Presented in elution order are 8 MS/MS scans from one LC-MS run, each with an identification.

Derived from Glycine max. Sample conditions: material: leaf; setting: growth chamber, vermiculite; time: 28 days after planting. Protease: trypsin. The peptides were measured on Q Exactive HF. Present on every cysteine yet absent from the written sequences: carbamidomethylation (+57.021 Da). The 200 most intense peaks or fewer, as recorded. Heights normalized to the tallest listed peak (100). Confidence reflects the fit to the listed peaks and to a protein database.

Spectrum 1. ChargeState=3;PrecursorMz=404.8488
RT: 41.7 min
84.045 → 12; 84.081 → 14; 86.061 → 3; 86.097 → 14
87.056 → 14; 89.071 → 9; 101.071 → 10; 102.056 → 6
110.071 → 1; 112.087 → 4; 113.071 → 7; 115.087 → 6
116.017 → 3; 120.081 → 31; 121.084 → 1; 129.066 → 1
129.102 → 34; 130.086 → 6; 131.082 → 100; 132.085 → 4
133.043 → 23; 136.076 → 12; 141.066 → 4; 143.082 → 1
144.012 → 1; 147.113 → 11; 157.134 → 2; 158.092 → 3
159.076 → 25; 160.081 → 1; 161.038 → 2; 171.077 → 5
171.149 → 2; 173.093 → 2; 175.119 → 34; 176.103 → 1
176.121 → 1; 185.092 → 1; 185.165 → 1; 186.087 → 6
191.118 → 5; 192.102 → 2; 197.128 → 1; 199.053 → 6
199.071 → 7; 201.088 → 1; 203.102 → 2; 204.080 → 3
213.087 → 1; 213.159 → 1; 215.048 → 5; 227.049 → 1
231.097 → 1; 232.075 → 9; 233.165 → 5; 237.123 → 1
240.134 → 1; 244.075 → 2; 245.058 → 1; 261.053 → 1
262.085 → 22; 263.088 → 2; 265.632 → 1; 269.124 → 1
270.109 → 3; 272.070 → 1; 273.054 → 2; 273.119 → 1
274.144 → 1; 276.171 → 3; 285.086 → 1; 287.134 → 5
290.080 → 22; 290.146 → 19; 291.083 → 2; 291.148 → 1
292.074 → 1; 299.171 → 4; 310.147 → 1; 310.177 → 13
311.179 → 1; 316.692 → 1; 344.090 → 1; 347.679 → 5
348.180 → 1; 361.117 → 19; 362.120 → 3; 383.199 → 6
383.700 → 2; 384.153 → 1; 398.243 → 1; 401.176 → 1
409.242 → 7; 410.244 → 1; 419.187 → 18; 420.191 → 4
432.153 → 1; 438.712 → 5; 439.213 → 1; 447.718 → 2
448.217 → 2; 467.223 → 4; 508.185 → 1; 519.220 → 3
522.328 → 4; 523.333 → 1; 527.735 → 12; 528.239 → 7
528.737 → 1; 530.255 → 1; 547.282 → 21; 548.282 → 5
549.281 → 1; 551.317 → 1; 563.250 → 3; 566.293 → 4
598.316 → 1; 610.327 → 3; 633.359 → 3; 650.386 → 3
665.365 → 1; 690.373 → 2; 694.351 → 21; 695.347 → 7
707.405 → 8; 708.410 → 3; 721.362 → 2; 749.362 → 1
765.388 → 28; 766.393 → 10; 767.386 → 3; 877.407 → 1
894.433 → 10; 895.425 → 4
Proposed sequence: SACEAFKEDR
Est. probability: 99%
Modified residues: only the fixed ones
Identified fragments: 84.045 [imm E-H2O] | 84.081 [imm K-NH3] | 102.056 [imm E] | 112.087 [imm R-NH3] | 120.081 [imm F] | 121.084 [imm F M+1] | 131.082 [a2] | 132.085 [a2 M+1] | 133.043 [imm C(cam)] | 141.066 [b2-H2O] | 158.092 [y1-NH3] | 159.076 [b2] | 160.081 [b2 M+1] | 173.093 [EA-CO internal] | 175.119 [y1] | 176.121 [y1 M+1] | 201.088 [EA internal] | 204.080 [AC-CO internal] | 232.075 [AC internal] | 262.085 [CE-CO internal] | 263.088 [CE-CO internal M+1] | 265.632 [y4-NH3²⁺] | 272.070 [CE-H2O internal] | 273.119 [y2-NH3] | 274.144 [y4²⁺] | 276.171 [FK internal] | 290.080 [CE internal] | 290.146 [y2] | 291.083 [CE internal M+1] | 291.148 [y2 M+1] | 347.679 [y5²⁺] | 348.180 [y5²⁺ M+1] | 361.117 [ACE internal] | 362.120 [ACE internal M+1] | 383.199 [y6²⁺] | 383.700 [y6²⁺ M+1] | 401.176 [y3-H2O] | 419.187 [y3] | 420.191 [y3 M+1] | 432.153 [ACEA internal] | 438.712 [y7-H2O²⁺] | 439.213 [y7-H2O²⁺ M+1] | 447.718 [y7²⁺] | 448.217 [y7²⁺ M+1] | 508.185 [CEAF internal] | 519.220 [y8-NH3²⁺] | 527.735 [y8²⁺] | 528.239 [y8²⁺ M+1] | 528.737 [y8²⁺ M+2] | 530.255 [y4-NH3] | 547.282 [y4] | 548.282 [y4 M+1] | 549.281 [y4 M+2] | 563.250 [y9²⁺] | 694.351 [y5] | 765.388 [y6] | 766.393 [y6 M+1] | 877.407 [y7-NH3] | 894.433 [y7]

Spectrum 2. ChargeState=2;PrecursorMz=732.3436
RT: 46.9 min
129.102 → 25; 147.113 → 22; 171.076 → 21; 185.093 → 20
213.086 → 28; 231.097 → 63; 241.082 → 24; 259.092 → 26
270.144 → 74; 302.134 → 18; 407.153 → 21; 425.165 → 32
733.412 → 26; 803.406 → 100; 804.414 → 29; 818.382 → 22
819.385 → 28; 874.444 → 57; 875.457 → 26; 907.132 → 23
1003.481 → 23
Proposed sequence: EETTEAPTETVEK
Est. probability: 90%
Modified residues: none
Identified fragments: 129.102 [y1-H2O] | 147.113 [y1] | 231.097 [a2] | 241.082 [b2-H2O] | 259.092 [b2] | 270.144 [APT internal] | 302.134 [TEA internal] | 803.406 [y7] | 804.414 [y7 M+1] | 874.444 [y8] | 1003.481 [y9]

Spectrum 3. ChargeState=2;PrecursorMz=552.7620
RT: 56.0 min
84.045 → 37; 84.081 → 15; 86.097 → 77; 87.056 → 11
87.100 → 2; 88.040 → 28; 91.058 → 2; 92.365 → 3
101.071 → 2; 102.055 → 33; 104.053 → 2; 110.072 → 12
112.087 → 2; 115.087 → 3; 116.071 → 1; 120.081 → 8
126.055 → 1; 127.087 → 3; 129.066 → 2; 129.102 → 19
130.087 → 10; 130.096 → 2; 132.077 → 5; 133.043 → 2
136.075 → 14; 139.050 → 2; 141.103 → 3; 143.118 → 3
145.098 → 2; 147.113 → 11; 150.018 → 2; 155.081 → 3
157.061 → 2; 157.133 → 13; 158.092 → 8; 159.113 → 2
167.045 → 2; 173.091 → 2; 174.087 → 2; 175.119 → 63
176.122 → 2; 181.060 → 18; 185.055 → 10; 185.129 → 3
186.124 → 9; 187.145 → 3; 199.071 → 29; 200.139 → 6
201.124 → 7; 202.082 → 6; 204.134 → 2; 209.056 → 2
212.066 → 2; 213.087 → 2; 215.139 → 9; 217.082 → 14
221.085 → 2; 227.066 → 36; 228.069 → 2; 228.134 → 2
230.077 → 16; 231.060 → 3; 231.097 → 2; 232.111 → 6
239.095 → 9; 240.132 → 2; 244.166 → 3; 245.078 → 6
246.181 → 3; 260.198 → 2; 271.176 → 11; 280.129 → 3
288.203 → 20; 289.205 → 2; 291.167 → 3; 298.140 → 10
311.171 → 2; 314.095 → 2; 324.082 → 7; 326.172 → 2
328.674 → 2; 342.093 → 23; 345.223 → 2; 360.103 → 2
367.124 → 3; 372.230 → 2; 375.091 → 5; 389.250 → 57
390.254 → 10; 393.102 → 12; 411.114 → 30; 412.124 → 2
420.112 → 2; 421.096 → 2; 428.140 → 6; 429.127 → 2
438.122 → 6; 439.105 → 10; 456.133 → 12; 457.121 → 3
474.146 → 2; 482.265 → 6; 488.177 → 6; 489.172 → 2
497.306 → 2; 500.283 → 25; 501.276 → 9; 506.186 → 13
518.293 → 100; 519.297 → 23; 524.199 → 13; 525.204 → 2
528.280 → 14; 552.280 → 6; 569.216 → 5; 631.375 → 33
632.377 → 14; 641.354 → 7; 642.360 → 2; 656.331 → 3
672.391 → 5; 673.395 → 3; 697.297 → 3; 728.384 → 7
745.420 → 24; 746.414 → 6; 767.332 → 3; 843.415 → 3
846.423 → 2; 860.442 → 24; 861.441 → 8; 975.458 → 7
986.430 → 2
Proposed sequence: EDDNIETIR
Est. probability: 99%
Modified residues: none
Identified fragments: 84.045 [imm E-H2O] | 86.097 [imm L/I] | 87.056 [imm N] | 87.100 [imm L/I M+1] | 88.040 [imm D] | 102.055 [a1] | 112.087 [imm R-NH3] | 158.092 [y1-NH3] | 175.119 [y1] | 176.122 [y1 M+1] | 187.145 [TI-CO internal] | 200.139 [NI-CO internal] | 202.082 [DN-CO internal] | 213.087 [ET-H2O internal] | 215.139 [TI internal] | 217.082 [a2] | 227.066 [b2-H2O] | 228.069 [b2-H2O M+1] | 228.134 [NI internal] | 230.077 [DN internal] | 231.060 [DD internal] | 231.097 [ET internal] | 245.078 [b2] | 271.176 [y2-NH3] | 288.203 [y2] | 289.205 [y2 M+1] | 342.093 [b3-H2O] | 360.103 [b3] | 389.250 [y3] | 390.254 [y3 M+1] | 456.133 [b4-H2O] | 457.121 [b4-NH3] | 474.146 [b4] | 500.283 [y4-H2O] | 518.293 [y4] | 519.297 [y4 M+1] | 569.216 [b5-H2O] | 631.375 [y5] | 632.377 [y5 M+1] | 745.420 [y6] | 843.415 [y7-NH3] | 860.442 [y7] | 861.441 [y7 M+1]

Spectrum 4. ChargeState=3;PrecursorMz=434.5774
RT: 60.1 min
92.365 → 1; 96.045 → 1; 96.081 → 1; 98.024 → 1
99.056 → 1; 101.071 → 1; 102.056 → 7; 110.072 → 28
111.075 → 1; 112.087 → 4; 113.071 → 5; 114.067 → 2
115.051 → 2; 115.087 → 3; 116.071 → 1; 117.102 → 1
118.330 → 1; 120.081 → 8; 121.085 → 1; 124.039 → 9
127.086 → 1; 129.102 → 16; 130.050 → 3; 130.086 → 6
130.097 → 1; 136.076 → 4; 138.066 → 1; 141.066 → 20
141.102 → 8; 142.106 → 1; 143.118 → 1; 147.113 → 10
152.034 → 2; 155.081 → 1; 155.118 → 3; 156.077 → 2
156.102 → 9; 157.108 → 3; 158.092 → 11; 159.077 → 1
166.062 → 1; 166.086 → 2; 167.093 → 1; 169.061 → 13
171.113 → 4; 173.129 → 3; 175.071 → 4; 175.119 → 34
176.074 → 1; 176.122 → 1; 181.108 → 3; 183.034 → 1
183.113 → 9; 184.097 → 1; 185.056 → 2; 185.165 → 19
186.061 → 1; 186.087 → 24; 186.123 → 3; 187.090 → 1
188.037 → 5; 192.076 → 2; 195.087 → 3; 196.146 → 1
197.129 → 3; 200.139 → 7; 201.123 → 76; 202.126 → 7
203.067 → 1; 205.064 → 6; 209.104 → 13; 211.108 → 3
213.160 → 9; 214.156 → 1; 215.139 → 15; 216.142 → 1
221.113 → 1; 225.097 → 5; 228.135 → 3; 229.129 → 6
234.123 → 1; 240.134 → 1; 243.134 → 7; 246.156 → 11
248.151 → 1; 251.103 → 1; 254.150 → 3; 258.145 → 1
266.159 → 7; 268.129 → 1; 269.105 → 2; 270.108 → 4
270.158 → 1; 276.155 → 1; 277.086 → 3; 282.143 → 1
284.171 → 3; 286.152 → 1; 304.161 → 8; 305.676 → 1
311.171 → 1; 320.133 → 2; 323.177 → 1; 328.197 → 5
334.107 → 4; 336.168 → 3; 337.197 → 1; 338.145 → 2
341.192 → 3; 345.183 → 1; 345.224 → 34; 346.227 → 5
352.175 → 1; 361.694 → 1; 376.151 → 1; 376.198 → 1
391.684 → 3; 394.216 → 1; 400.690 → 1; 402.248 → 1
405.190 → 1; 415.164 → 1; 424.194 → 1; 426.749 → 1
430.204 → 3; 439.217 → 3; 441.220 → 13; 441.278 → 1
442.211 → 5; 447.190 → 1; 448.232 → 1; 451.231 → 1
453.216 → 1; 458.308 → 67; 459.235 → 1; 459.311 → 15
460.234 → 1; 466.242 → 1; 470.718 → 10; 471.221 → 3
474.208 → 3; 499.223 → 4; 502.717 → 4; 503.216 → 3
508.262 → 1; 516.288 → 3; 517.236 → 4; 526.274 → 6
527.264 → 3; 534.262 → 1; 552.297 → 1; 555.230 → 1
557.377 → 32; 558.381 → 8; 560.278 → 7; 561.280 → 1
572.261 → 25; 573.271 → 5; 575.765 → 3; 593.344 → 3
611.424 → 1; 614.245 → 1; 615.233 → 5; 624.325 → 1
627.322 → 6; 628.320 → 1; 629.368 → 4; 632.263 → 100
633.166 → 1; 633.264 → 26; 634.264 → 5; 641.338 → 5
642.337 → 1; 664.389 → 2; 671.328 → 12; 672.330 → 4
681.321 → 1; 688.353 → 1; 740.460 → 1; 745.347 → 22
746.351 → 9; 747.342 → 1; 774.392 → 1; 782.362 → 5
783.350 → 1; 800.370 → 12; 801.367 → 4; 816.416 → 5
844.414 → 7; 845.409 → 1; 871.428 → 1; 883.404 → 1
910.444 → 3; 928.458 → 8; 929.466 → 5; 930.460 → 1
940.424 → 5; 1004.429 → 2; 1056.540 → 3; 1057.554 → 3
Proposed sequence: RESGSDIVIVAR
Est. probability: 99%
Modified residues: none
Identified fragments: 102.056 [imm E] | 112.087 [imm R-NH3] | 157.108 [y1-H2O] | 158.092 [y1-NH3] | 175.119 [y1] | 176.122 [y1 M+1] | 229.129 [y2-NH3] | 246.156 [y2] | 286.152 [b2] | 328.197 [y3-NH3] | 345.224 [y3] | 346.227 [y3 M+1] | 430.204 [b4] | 441.278 [y4-NH3] | 458.308 [y4] | 459.311 [y4 M+1] | 499.223 [b5-H2O] | 517.236 [b5] | 557.377 [y5] | 558.381 [y5 M+1] | 615.233 [b6-NH3] | 632.263 [b6] | 633.264 [b6 M+1] | 634.264 [b6 M+2] | 745.347 [b7] | 746.351 [b7 M+1] | 816.416 [a8] | 844.414 [b8] | 845.409 [b8 M+1]
Likely co-fragmented peptide: DILEAHKGPFTGQGHK/4 at m/z 434.48, with 147.113 [y1] | 284.171 [y2] | 341.192 [y3] | 526.274 [y5] | 627.322 [y6] | 774.392 [y7] | 928.458 [y9]

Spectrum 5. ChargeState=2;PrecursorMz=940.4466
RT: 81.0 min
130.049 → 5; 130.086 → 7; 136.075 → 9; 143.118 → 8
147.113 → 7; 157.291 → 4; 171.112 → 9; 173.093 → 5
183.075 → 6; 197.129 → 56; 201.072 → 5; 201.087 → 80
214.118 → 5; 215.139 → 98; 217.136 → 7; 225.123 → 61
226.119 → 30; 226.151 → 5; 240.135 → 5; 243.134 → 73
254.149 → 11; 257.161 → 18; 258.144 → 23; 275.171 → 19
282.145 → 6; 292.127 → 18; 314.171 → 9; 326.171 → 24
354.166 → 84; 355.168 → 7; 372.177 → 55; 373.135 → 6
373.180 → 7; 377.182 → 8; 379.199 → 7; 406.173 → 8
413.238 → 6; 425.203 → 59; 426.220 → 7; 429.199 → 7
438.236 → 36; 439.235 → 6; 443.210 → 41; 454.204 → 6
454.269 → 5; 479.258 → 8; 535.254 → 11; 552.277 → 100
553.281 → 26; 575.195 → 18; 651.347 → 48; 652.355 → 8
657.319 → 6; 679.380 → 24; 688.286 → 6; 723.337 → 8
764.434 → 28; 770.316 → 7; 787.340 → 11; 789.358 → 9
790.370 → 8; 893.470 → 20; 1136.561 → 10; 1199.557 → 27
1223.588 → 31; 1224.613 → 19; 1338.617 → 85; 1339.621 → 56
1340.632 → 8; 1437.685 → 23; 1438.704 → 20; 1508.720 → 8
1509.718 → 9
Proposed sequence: ELEAVDSNEELVNYQK
Est. probability: 99%
Modified residues: none | Source protein: Stress-response A/B barrel domain-containing protein (LOC100527770, C6T5C9)
Identified fragments: 130.086 [y1-NH3] | 136.075 [imm Y] | 143.118 [AV-CO internal] | 147.113 [y1] | 171.112 [AV internal] | 173.093 [EA-CO internal] | 183.075 [EA-H2O internal] | 201.087 [EA internal] | 214.118 [VN internal] | 215.139 [a2] | 225.123 [b2-H2O] | 243.134 [b2] | 257.161 [y2-H2O] | 258.144 [y2-NH3] | 275.171 [y2] | 292.127 [YQ internal] | 314.171 [LEA internal] | 354.166 [b3-H2O] | 355.168 [b3-H2O M+1] | 372.177 [b3] | 373.135 [NEE internal] | 373.180 [b3 M+1] | 377.182 [VNY internal] | 406.173 [NYQ internal] | 413.238 [LEAV internal] | 425.203 [b4-H2O] | 438.236 [y3] | 439.235 [y3 M+1] | 443.210 [b4] | 535.254 [y4-NH3] | 552.277 [y4] | 553.281 [y4 M+1] | 651.347 [y5] | 652.355 [y5 M+1] | 764.434 [y6] | 893.470 [y7] | 1136.561 [y9] | 1223.588 [y10] | 1338.617 [y11] | 1339.621 [y11 M+1] | 1340.632 [y11 M+2] | 1437.685 [y12] | 1508.720 [y13] | 1509.718 [y13 M+1]

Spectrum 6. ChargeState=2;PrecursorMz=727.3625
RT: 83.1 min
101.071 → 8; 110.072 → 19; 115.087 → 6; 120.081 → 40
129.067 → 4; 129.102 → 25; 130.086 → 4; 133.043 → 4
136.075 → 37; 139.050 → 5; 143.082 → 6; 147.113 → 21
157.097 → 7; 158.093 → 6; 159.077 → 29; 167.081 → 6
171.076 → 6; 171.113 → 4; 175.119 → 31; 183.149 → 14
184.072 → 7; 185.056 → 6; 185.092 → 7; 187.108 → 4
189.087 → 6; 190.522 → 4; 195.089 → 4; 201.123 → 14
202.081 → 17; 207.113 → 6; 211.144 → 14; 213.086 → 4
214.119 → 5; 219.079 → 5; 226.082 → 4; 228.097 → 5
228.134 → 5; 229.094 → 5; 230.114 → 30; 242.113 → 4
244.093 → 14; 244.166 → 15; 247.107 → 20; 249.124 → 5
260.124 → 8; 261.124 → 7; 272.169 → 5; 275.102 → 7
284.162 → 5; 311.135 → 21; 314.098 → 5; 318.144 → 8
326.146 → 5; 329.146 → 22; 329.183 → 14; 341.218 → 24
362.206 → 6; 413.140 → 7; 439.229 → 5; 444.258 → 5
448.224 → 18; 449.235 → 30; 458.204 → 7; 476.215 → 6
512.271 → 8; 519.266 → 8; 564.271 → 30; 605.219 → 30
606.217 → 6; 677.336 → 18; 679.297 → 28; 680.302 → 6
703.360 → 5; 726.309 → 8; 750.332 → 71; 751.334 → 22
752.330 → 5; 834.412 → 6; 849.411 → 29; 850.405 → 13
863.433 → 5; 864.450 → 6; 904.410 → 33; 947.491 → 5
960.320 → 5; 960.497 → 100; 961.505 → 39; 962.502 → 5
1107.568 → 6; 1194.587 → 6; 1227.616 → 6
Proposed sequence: TGTSFPSVLDSSQK
Est. probability: 99%
Modified residues: none | Source protein: Chalcone isomerase (CHI3B2, I1N9I2)
Identified fragments: 101.071 [imm Q] | 120.081 [imm F] | 129.102 [y1-H2O] | 130.086 [y1-NH3] | 147.113 [y1] | 159.077 [b2] | 242.113 [b3-H2O] | 260.124 [b3] | 284.162 [PSV internal] | 329.146 [b4-H2O] | 362.206 [y3] | 449.235 [y4] | 476.215 [b5-H2O] | 512.271 [PSVLD internal] | 564.271 [y5] | 677.336 [y6] | 863.433 [y8] | 960.497 [y9] | 961.505 [y9 M+1] | 962.502 [y9 M+2] | 1107.568 [y10] | 1194.587 [y11]

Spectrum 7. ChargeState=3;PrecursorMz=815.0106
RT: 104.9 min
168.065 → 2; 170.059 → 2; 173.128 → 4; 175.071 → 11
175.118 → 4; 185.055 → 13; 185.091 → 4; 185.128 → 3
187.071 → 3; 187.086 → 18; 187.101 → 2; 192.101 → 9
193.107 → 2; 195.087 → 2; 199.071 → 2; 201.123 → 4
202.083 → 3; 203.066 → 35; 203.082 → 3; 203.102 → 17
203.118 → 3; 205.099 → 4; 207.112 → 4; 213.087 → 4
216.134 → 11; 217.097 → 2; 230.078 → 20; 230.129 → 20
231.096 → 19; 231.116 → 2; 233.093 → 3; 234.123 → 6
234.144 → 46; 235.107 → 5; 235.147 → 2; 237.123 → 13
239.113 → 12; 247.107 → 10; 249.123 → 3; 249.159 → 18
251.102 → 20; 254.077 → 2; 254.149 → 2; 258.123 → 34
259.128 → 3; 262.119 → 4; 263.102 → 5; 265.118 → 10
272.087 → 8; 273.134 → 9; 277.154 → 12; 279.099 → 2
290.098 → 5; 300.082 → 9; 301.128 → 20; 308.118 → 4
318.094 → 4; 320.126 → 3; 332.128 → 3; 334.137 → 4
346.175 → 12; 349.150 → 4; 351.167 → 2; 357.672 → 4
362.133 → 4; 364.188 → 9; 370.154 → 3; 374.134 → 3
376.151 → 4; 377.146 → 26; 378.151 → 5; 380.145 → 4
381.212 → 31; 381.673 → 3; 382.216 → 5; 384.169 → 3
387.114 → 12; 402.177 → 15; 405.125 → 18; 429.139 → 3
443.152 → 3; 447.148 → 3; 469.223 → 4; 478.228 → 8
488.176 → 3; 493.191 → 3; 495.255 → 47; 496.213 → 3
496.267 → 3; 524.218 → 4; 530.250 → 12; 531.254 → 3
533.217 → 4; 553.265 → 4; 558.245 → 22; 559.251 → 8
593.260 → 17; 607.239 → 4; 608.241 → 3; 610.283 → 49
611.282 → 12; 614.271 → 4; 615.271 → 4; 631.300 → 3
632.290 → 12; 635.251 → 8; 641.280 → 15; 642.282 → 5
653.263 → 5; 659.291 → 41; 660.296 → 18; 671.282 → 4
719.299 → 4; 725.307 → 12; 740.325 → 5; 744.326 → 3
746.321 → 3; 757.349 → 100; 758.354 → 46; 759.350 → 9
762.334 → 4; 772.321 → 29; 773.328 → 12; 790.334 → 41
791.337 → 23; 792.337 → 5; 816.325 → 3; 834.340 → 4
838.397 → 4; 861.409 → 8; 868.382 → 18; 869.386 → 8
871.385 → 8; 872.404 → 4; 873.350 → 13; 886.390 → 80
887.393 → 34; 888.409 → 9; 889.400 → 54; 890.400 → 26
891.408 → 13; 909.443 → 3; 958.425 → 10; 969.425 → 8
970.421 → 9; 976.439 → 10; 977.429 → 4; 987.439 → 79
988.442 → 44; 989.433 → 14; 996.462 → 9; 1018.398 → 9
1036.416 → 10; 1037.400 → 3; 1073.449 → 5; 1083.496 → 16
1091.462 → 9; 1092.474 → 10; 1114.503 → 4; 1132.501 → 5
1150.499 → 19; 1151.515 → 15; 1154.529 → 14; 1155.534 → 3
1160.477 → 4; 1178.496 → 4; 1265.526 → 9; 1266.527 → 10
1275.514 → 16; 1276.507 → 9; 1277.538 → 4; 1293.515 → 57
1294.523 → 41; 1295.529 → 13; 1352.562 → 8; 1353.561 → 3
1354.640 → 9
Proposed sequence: AWYHTMVSDSDYTEFDNFSK
Est. probability: 99%
Modified residues: none
Identified fragments: 175.071 [SD-CO internal] | 185.055 [SD-H2O internal] | 202.083 [DN-CO internal] | 203.066 [SD internal] | 203.102 [TE-CO internal] | 205.099 [TM-CO internal] | 207.112 [FS-CO internal] | 213.087 [TE-H2O internal] | 216.134 [y2-H2O] | 217.097 [FS-H2O internal] | 230.078 [DN internal] | 230.129 [a2] | 231.096 [TE internal] | 231.116 [MV internal] | 233.093 [TM internal] | 234.123 [NF-CO internal] | 234.144 [y2] | 235.107 [FS internal] | 235.147 [y2 M+1] | 237.123 [YT-CO internal] | 239.113 [HT internal] | 247.107 [YT-H2O internal] | 251.102 [DY-CO internal] | 258.123 [b2] | 259.128 [b2 M+1] | 262.119 [NF internal] | 263.102 [FD internal] | 265.118 [YT internal] | 272.087 [SDS-H2O internal] | 273.134 [YH-CO internal] | 279.099 [DY internal] | 290.098 [SDS internal] | 300.082 [DSD-H2O internal] | 301.128 [YH internal] | 318.094 [DSD internal] | 349.150 [NFS internal] | 362.133 [DYT-H2O internal] | 364.188 [y3-NH3] | 370.154 [HTM internal] | 377.146 [FDN internal] | 378.151 [FDN internal M+1] | 380.145 [DYT internal] | 381.212 [y3] | 382.216 [y3 M+1] | 402.177 [YHT internal] | 405.125 [SDSD internal] | 469.223 [HTMV internal] | 478.228 [y4-NH3] | 493.191 [TEFD internal] | 495.255 [y4] | 530.250 [a4] | 531.254 [a4 M+1] | 533.217 [YHTM internal] | 558.245 [b4] | 559.251 [b4 M+1] | 593.260 [y5-NH3] | 610.283 [y5] | 611.282 [y5 M+1] | 631.300 [a5] | 641.280 [b5-H2O] | 642.282 [b5-H2O M+1] | 659.291 [b5] | 660.296 [b5 M+1] | 740.325 [y6-NH3] | 757.349 [y6] | 758.354 [y6 M+1] | 762.334 [a6] | 772.321 [b6-H2O] | 773.328 [b6-H2O M+1] | 790.334 [b6] | 791.337 [b6 M+1] | 792.337 [b6 M+2] | 861.409 [a7] | 868.382 [y7-H2O] | 869.386 [y7-H2O M+1] | 871.385 [b7-H2O] | 886.390 [y7] | 887.393 [y7 M+1] | 889.400 [b7] | 890.400 [b7 M+1] | 891.408 [b7 M+2] | 958.425 [b8-H2O] | 969.425 [y8-H2O] | 970.421 [y8-NH3] | 976.439 [b8] | 987.439 [y8] | 988.442 [y8 M+1] | 1073.449 [b9-H2O] | 1091.462 [b9] | 1092.474 [b9 M+1] | 1132.501 [y9-H2O] | 1150.499 [y9] | 1160.477 [b10-H2O] | 1178.496 [b10] | 1265.526 [y10] | 1266.527 [y10 M+1] | 1275.514 [b11-H2O] | 1276.507 [b11-H2O M+1] | 1293.515 [b11] | 1294.523 [b11 M+1] | 1295.529 [b11 M+2] | 1352.562 [y11] | 1353.561 [y11 M+1]

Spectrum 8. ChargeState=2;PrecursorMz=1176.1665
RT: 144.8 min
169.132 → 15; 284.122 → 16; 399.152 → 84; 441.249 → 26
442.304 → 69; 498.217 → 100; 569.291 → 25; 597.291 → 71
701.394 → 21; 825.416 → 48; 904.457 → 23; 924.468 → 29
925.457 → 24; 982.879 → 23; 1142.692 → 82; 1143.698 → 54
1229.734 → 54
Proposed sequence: VPGEDVVEVVVSPPFVFLPVVK
Est. probability: 90%
Modified residues: none
Identified fragments: 169.132 [a2] | 284.122 [PGE internal] | 399.152 [PGED internal] | 441.249 [PPFV internal] | 442.304 [y4] | 498.217 [b5] | 569.291 [a6] | 597.291 [b6] | 825.416 [b8] | 924.468 [b9] | 1142.692 [y10] | 1143.698 [y10 M+1] | 1229.734 [y11]